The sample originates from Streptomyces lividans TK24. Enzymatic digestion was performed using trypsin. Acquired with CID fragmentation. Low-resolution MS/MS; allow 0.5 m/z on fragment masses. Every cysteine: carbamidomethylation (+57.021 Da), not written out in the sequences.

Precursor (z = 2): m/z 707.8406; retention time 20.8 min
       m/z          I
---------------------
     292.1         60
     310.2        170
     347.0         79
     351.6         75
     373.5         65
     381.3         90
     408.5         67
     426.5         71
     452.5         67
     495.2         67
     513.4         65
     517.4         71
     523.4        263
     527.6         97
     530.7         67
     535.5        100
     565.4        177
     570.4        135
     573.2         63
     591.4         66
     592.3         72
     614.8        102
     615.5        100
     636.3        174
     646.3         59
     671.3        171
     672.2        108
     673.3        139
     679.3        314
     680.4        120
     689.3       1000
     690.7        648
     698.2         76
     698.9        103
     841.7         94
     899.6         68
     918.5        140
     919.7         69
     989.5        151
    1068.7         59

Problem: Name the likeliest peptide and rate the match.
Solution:
#1 GEPAAATDHAFTAR - high, 99%

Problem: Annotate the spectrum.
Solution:
- 679.3: y13^2+
- 565.4: y5
- 989.5: y9
- 918.5: y8
- 698.9: parent-H2O^2+
- 614.8: y12^2+
- 347.0: y3
- 919.7: y8 13C
- 495.2: y9^2+
- 530.7: y10^2+
- 1068.7: b11

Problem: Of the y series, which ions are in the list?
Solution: y3, y5, y8, y9, y10, y12 and y13.

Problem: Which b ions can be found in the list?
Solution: b11.